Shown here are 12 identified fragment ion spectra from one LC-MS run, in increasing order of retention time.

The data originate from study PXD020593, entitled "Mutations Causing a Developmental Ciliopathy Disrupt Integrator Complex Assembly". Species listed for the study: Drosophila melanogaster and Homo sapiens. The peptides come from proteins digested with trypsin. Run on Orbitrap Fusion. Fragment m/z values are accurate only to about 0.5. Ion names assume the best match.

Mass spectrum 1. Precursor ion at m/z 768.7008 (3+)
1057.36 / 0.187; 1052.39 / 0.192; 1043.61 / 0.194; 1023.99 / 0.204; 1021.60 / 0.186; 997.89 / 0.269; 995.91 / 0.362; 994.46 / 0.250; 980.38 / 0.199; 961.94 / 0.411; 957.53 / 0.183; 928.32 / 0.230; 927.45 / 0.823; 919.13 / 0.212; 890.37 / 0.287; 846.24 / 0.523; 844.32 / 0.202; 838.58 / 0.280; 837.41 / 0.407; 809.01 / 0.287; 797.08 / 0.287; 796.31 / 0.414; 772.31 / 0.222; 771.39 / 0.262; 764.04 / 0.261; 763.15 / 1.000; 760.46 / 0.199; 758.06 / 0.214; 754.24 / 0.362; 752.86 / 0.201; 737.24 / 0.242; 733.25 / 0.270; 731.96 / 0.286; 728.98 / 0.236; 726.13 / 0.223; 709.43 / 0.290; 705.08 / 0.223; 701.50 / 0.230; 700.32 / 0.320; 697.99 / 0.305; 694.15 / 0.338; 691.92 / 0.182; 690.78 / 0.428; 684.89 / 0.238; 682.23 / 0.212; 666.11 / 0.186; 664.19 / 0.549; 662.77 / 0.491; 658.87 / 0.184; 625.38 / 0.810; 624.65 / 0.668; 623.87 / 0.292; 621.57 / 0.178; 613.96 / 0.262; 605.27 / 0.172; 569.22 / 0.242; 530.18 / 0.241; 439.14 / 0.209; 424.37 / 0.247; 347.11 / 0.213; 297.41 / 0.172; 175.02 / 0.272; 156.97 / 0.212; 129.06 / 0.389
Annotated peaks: 175.02 is y1 +R, 530.18 is y4 +QIN, 624.65 is y10++, 682.23 is y11++ +D, 796.31 is y14++ +NGG, 846.24 is y15++ +V, 927.45 is y16++ +Y, 995.91 is y17++ +H, 726.13 is y19+++ +AN
Potential peptides:
#1 KANHYVNGGDFGNREDQINR | 0.90
Protein match: Large ribosomal subunit protein uL30 (RpL7, P32100) | Neutral mass: 2303.081 Da

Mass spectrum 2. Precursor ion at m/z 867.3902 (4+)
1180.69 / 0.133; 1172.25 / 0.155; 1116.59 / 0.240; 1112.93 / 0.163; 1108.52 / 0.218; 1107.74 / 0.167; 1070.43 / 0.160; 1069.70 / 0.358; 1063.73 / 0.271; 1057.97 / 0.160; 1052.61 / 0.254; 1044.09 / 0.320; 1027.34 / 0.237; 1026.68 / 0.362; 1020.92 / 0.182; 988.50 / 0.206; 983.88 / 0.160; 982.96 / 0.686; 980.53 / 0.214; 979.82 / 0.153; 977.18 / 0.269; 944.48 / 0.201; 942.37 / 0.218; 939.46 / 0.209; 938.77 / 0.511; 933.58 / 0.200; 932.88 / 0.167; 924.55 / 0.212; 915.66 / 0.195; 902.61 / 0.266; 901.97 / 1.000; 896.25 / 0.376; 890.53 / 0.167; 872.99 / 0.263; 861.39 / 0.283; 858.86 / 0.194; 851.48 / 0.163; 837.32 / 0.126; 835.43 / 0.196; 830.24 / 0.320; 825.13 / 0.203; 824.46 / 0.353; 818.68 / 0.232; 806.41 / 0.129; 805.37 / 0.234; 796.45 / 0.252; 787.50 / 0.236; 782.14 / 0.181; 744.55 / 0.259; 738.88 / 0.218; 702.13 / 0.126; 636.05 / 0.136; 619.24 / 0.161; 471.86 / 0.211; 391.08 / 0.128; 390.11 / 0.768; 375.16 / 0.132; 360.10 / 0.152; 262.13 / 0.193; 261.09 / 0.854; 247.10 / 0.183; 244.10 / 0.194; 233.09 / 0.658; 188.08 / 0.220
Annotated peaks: 375.16 is y3 +LSR, 188.08 is y3++, 619.24 is y5 +IM, 805.37 is y7 +GE, 942.37 is y8 +H, 471.86 is y8++, 1070.43 is y9 +Q, 796.45 is y13++, 988.50 is y16++ +QQQ, 1116.59 is y18++ +QQ, 1180.69 is y19++ +Q, 830.24 is y20+++ +Q, 872.99 is y21+++ +Q, 901.97 is y22+++ +S, 982.96 is y24+++ +DQ, 1026.68 is y25+++ +M, 1069.70 is y26+++ +E, 261.09 is b2 +ME, 390.11 is b3 +E, 636.05 is b5 +MD, 938.77 is b15++, 233.09 is a2, 924.55 is y15++ or y8-H2O, 1052.61 is y17++ or y9-H2O, 391.08 is b3 13C, 806.41 is y7 13C
Potential peptides:
#1 MEEMDQSQQQQQQQQHQQQQHGEIMLSR | 0.99
Protein match: Box A-binding factor (srp, P52172) | Neutral mass: 3465.532 Da

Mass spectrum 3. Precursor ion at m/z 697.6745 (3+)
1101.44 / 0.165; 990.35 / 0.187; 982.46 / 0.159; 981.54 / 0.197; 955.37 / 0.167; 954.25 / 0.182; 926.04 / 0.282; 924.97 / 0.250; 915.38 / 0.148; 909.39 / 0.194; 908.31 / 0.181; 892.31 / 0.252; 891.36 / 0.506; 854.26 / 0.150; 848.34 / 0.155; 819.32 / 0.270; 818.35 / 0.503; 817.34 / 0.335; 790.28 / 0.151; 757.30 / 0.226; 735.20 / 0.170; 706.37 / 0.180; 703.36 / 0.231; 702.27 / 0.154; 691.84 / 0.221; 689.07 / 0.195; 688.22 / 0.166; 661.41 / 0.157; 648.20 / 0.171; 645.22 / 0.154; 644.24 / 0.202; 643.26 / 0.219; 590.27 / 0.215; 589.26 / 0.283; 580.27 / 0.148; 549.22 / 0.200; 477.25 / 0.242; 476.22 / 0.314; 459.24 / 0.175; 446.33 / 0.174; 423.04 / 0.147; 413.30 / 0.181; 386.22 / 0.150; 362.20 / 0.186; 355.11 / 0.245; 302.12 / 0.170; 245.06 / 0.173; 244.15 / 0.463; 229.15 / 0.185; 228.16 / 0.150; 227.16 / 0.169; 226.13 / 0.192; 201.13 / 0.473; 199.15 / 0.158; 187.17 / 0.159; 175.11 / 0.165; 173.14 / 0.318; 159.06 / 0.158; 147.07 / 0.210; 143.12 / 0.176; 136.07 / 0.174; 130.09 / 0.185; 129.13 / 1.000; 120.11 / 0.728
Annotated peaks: 147.07 is y1 +K, 244.15 is y2 +P, 187.17 is y3++ +E, 661.41 is y5 +C[Carbamidomethyl]K, 790.28 is y6 +E, 891.36 is y7 +T, 446.33 is y7++, 990.35 is y8 +V, 706.37 is b6, 954.25 is b8 +FT, 1101.44 is b9 +F, 129.13 is y1-H2O, 226.13 is y2-H2O, 355.11 is y3-H2O, 688.22 is b6-H2O, 691.84 is parent-H2O+++, 120.11 is F immonium, 136.07 is Y immonium, 892.31 is y7 13C
Potential peptides:
#1 KIGDEYFTFVTEC[Carbamidomethyl]KEPK | 0.99
Protein match: T-complex protein 1 subunit gamma (CCT3, P48605) | Neutral mass: 2090.002 Da

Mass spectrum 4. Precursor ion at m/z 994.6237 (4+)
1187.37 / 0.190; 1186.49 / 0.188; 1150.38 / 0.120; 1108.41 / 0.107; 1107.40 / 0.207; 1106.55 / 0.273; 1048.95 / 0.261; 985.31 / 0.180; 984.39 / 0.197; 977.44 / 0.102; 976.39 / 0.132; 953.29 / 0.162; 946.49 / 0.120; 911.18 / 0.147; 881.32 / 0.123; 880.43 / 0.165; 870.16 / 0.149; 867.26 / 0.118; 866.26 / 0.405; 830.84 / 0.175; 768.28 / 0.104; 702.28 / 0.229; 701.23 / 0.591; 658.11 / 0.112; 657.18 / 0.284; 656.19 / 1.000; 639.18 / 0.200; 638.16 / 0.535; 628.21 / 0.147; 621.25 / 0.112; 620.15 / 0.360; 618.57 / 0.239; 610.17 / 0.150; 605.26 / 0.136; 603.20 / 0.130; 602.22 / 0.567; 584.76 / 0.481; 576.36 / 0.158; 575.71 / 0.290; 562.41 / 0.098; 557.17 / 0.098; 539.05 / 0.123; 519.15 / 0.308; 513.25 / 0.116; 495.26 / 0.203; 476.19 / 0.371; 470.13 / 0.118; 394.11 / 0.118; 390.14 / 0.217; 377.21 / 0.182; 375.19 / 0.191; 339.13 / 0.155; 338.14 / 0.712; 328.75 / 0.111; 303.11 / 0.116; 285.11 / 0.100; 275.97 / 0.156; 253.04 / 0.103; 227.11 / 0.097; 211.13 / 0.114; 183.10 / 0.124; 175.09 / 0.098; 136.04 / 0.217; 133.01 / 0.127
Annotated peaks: 175.09 is y1 +R, 338.14 is y2 +Y, 870.16 is y6, 830.84 is y13++, 984.39 is y15++ +FC[Carbamidomethyl], 1048.95 is y16++ +E, 1106.55 is y17++ +D, 1186.49 is y18++ +C[Carbamidomethyl], 253.04 is b2 +HD, 470.13 is b4 +GC[Carbamidomethyl], 557.17 is b5 +S, 656.19 is b6 +V, 328.75 is b6++, 377.21 is b7++ +P, 866.26 is b8 +I, 953.29 is b9 +S, 584.76 is b11++ +NT, 539.05 is b5-H2O, 638.16 is b6-H2O or y10++, 136.04 is Y immonium, 657.18 is b6 13C, 867.26 is b8 13C
Potential peptides:
#1 HDGC[Carbamidomethyl]SVPISNTLC[Carbamidomethyl]YC[Carbamidomethyl]DEFC[Carbamidomethyl]DRDDSSDC[Carbamidomethyl]C[Carbamidomethyl]PDYR | 0.99
Protein match: RE01730p (Swim, Q7JWQ7) | Neutral mass: 3974.466 Da

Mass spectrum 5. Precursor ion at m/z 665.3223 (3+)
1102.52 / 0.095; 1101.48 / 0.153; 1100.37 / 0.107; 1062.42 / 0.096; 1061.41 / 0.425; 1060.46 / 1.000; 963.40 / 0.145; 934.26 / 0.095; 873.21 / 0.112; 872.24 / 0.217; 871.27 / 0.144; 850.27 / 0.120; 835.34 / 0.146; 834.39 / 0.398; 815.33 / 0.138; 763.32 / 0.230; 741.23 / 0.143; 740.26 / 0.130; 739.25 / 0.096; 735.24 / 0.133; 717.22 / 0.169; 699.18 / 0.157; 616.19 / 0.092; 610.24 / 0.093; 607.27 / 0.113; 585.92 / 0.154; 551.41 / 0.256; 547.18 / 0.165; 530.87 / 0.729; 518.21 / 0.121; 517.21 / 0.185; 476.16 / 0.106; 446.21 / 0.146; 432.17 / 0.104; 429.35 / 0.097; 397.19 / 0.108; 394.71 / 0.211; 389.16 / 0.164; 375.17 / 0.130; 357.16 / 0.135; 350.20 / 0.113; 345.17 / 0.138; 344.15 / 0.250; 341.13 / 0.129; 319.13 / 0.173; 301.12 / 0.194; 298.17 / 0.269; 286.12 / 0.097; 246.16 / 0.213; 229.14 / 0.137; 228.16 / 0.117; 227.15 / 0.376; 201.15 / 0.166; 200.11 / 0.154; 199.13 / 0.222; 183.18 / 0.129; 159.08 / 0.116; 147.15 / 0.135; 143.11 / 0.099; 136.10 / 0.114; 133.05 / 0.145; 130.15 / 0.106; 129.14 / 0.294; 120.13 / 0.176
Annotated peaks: 147.15 is y1 +K, 246.16 is y2 +V, 375.17 is y3 +E, 446.21 is y4 +A, 517.21 is y5 +A, 763.32 is y7 +VF, 834.39 is y8 +A, 963.40 is y9 +E, 1060.46 is y10 +P, 530.87 is y10++, 159.08 is b2 +AS, 319.13 is b3 +C[Carbamidomethyl], 432.17 is b4 +I, 547.18 is b5 +D, 735.24 is b7 +ST, 934.26 is b9 +AQ, 739.25 is b14++, 357.16 is y3-H2O, 717.22 is b7-H2O, 616.19 is b6-H2O or b12++, 120.13 is F immonium, 835.34 is y8 13C, 1061.41 is y10 13C
Potential peptides:
#1 ASC[Carbamidomethyl]IDSTAQPEAVFAAEVK | 0.99
Protein match: rRNA 2'-O-methyltransferase fibrillarin (Fib, Q9W1V3) | Neutral mass: 1992.945 Da

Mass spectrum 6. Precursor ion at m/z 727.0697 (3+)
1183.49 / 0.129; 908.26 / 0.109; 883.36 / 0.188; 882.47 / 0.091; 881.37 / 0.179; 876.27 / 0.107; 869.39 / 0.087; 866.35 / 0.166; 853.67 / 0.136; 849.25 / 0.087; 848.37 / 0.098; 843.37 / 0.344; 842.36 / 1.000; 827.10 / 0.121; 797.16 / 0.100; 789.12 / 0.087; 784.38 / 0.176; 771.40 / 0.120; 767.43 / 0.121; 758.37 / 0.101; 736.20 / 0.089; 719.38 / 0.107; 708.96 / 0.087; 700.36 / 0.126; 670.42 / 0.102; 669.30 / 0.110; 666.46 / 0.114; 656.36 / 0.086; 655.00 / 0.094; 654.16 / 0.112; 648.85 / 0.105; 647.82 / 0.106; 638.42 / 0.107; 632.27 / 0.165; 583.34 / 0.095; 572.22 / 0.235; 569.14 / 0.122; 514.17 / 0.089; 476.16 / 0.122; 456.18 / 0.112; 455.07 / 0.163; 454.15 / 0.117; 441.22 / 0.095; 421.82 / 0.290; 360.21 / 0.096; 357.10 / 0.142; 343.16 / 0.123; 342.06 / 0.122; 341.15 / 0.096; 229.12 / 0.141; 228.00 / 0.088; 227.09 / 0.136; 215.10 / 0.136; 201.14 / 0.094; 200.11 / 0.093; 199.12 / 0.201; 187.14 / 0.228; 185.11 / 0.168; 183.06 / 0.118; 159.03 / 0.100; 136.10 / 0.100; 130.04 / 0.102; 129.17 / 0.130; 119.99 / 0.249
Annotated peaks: 632.27 is y5, 842.36 is y7 +PI, 421.82 is y7++, 1183.49 is y11, 227.09 is b2 +LL, 341.15 is b3 +N, 656.36 is b6 +EVS, 784.38 is b7 +Q, 883.36 is b8 +V, 669.30 is b13++, 866.35 is b8-NH3, 708.96 is b14-H2O++, 199.12 is a2, 843.37 is y7 13C
Potential peptides:
#1 LLNEVSQVLGGNIPINELEK | 0.90
Protein match: LD26477p (Vostok, Q7K4R2) | Neutral mass: 2178.187 Da

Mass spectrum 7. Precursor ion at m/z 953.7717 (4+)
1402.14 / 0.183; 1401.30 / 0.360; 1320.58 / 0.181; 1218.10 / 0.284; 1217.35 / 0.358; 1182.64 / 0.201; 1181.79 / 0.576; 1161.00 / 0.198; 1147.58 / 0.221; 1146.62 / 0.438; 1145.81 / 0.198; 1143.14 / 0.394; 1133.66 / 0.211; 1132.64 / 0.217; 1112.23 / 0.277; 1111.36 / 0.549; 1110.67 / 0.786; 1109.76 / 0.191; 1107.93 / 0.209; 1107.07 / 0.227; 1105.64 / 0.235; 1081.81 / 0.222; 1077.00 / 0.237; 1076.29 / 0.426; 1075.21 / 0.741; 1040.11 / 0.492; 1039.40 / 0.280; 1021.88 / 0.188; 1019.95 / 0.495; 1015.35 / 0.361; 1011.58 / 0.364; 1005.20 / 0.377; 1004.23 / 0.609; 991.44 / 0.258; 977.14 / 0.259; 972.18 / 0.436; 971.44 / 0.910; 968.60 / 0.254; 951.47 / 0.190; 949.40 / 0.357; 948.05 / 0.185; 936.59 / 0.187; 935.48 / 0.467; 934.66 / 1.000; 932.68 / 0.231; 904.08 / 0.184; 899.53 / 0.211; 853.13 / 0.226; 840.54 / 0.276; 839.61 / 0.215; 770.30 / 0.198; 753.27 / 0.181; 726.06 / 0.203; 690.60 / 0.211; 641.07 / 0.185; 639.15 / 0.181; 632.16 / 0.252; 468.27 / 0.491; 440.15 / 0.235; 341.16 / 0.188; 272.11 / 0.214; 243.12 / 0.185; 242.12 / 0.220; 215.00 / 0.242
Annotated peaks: 968.60 is y17++, 1004.23 is y18++ +A, 1039.40 is y19++ +A, 1075.21 is y20++ +A, 1110.67 is y21++ +A, 1181.79 is y23++ +AA, 1217.35 is y24++ +A, 1401.30 is y28++, 934.66 is y28+++, 1081.81 is y32+++, 1105.64 is y33+++ +A, 1143.14 is y34+++ +L, 215.00 is b2 +LT, 272.11 is b3 +G, 770.30 is b8, 1011.58 is b10 +IQ, 641.07 is b13++ +PTA, 690.60 is b14++ +V, 949.40 is parent-H2O++++
Potential peptides:
#1 LTGNLASLIQPTAVAAAAAAAAQAQERPKPLILDDEGR | 0.90
Protein match: Precursor RNA processing 3, isoform A (Prp3, Q9VW52) | Neutral mass: 3811.058 Da

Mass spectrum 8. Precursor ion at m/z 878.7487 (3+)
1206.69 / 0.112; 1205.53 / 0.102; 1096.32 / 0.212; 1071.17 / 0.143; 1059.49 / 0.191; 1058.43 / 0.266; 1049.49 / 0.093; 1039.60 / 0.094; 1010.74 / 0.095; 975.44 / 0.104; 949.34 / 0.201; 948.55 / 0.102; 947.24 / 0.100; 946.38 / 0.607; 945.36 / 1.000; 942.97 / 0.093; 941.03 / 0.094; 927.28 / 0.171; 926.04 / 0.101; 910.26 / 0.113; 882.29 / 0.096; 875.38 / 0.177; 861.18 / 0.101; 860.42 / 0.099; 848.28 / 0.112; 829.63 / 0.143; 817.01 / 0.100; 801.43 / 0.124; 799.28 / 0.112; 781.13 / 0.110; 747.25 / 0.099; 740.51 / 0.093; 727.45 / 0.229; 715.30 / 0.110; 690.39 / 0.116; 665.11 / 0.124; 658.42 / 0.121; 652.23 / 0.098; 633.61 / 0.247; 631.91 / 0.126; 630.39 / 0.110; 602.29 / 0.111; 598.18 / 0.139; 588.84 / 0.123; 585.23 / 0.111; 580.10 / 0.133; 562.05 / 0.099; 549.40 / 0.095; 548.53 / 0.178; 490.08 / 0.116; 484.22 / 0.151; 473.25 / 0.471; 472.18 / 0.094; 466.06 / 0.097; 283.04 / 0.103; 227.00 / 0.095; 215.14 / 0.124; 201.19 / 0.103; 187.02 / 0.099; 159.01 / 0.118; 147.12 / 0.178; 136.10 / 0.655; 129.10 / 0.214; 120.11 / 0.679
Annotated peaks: 147.12 is y1 +K, 490.08 is y4 +TLE, 747.25 is y6 +EQ, 848.28 is y7 +T, 945.36 is y8 +P, 1058.43 is y9 +L, 1205.53 is y10 +F, 949.34 is b9, 1096.32 is b10 +F, 598.18 is b11++ +V, 633.61 is b12++ +A, 715.30 is b13++ +Y, 472.18 is y4-H2O, 129.10 is a2 or y1-H2O, 473.25 is y8++ or y4-NH3, 120.11 is F immonium, 136.10 is Y immonium, 946.38 is y8 13C, 1059.49 is y9 13C
Potential peptides:
#1 GVM[Oxidation]DESGEQFVAYFLPTEQTLEK | 0.90
Protein match: RNA polymerase II-associated factor 1 homolog (atms, Q9VN55) | Neutral mass: 2633.224 Da

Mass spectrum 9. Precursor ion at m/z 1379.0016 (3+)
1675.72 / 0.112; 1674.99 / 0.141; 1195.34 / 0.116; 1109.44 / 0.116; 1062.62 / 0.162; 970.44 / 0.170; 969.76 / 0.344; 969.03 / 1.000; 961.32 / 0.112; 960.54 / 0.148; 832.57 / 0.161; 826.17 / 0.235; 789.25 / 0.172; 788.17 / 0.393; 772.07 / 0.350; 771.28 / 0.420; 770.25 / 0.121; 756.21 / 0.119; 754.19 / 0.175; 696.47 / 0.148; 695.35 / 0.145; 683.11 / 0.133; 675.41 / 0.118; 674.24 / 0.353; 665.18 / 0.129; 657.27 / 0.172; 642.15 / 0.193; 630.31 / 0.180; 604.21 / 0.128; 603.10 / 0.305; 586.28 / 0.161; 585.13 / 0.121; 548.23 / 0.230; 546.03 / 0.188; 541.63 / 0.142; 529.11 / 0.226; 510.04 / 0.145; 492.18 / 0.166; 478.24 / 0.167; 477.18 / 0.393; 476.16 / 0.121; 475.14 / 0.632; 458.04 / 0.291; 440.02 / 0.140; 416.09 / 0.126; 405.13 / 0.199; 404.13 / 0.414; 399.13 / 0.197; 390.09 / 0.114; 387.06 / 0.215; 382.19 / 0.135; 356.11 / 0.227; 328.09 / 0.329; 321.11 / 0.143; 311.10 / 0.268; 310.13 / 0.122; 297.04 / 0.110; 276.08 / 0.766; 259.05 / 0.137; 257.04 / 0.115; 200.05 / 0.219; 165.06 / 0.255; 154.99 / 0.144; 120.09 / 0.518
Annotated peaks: 321.11 is y3 +SSK, 477.18 is y5 +GV, 548.23 is y6 +A, 695.35 is y7 +F, 969.03 is y18++, 276.08 is b2 +FQ, 404.13 is b3 +Q, 475.14 is b4 +A, 603.10 is b5 +Q, 674.24 is b6 +A, 788.17 is b7 +N, 1109.44 is y21-H2O++, 259.05 is b2-NH3, 387.06 is b3-NH3, 458.04 is b4-NH3, 585.13 is b5-H2O, 586.28 is b5-NH3, 657.27 is b6-NH3, 771.28 is b7-NH3, 770.25 is b7-H2O or y14++, 120.09 is F immonium, 476.16 is b4 13C, 478.24 is y5 13C, 604.21 is b5 13C, 675.41 is b6 13C, 789.25 is b7 13C
Potential peptides:
#1 FQQAQANPGEMVGALAAQSLGEPATQMTLNTFHFAGVSSK | 0.90
Neutral mass: 4133.983 Da

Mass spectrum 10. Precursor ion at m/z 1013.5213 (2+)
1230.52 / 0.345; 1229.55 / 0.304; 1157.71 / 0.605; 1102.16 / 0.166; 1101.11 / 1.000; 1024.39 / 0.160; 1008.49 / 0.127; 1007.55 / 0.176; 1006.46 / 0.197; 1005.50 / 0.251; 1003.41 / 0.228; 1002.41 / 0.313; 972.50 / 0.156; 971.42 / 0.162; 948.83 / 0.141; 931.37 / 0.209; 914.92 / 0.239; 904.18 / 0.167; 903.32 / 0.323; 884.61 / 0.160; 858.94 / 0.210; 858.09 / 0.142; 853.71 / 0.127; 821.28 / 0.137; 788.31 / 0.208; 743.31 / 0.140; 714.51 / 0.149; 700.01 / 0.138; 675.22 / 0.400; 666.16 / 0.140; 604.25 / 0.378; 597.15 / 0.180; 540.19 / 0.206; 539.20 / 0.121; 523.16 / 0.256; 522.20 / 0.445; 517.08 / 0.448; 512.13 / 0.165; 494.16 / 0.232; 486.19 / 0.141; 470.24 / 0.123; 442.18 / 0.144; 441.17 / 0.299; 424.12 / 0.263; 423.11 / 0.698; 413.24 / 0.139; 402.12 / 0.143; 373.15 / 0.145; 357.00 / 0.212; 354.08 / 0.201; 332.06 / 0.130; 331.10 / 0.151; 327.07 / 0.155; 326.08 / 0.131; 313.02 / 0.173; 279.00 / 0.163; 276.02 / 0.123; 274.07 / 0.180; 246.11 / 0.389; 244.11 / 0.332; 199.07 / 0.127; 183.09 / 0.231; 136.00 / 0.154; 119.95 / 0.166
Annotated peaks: 244.11 is y2 +PK, 331.10 is y3 +S, 604.25 is y6 +GSE, 675.22 is y7 +A, 788.31 is y8 +L, 903.32 is y9 +D, 1002.41 is y10 +V, 1229.55 is y12 +NL, 354.08 is b3 +[Gln->pyro-Glu]-QEI, 441.17 is b4 +S, 540.19 is b5 +V, 597.15 is b6 +G, 1024.39 is b10, 423.11 is b4-H2O, 522.20 is b5-H2O, 666.16 is b7-H2O, 326.08 is a3, 512.13 is a5, 904.18 is y9 13C, 1003.41 is y10 13C
Potential peptides:
#1 [Gln->pyro-Glu]-QEISVGSINLVDLAGSESPK | 0.99
Protein match: Protein claret segregational (ncd, P20480) | Neutral mass: 2025.028 Da

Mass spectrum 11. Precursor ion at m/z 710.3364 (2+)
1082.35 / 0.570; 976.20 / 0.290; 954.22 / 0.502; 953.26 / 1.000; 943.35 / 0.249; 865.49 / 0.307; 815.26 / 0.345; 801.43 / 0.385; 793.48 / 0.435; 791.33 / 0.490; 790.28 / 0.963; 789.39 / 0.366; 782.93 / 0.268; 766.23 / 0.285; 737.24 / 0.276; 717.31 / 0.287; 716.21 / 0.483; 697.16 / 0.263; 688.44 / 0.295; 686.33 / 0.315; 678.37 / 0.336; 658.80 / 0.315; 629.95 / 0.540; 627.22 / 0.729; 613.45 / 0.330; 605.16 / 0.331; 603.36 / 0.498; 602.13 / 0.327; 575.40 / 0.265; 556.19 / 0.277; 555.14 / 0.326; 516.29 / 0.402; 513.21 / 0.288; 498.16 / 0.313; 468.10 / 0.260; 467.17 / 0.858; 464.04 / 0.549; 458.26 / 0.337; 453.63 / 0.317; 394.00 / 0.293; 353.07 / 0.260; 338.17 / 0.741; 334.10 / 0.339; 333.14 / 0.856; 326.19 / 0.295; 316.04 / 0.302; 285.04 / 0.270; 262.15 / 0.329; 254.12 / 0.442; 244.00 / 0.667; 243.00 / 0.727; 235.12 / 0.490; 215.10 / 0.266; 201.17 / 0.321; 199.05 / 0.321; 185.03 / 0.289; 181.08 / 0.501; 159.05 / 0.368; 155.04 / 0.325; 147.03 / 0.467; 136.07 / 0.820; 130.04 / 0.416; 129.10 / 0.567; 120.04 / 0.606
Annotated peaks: 147.03 is y1 +K, 333.14 is y2 +W, 464.04 is y3 +M, 627.22 is y4 +Y, 790.28 is y5 +Y, 953.26 is y6 +Y, 1082.35 is y7 +E, 338.17 is b3 +[Gln->pyro-Glu]-QII, 467.17 is b4 +E, 136.07 is Y immonium, 159.05 is W immonium, 468.10 is b4 13C, 791.33 is y5 13C, 954.22 is y6 13C
Potential peptides:
#1 [Gln->pyro-Glu]-QIIEYYYMWK | 0.99
Protein match: Metastasis-associated protein MTA3 (MTA1-like, A0A0B4KG70) | Neutral mass: 1418.658 Da

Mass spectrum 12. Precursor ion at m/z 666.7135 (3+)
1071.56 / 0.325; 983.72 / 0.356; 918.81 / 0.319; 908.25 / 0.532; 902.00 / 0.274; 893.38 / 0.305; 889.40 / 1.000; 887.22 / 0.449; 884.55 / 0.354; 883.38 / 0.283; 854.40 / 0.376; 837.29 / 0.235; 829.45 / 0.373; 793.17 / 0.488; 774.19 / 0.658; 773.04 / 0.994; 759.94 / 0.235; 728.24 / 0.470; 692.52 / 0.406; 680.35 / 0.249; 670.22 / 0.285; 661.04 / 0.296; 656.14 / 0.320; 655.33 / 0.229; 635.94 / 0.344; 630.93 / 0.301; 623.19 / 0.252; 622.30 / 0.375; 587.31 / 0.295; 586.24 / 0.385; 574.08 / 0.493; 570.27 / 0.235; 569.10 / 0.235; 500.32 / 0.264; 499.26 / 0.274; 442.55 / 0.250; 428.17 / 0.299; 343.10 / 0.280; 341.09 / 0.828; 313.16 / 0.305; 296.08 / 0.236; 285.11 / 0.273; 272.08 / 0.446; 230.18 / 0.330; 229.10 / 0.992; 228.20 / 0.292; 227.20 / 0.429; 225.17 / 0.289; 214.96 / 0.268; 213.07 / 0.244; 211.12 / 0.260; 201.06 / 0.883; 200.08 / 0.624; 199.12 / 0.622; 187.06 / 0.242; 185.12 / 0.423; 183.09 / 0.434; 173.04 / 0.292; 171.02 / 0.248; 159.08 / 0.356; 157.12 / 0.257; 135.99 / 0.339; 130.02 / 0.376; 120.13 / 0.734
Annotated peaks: 574.08 is y5, 889.40 is y8 +DSL, 837.29 is y15++, 227.20 is b2 +LL, 569.10 is b5 +VDQ, 285.11 is b5++, 883.38 is b8 +SLN, 499.26 is b9++ +L, 157.12 is y1-H2O, 341.09 is y3-H2O, 670.22 is y6-NH3, 199.12 is a2, 656.14 is b6 or b12++
Potential peptides:
#1 LLVDQSLNLLDSLNTALR | 0.99
Neutral mass: 1997.119 Da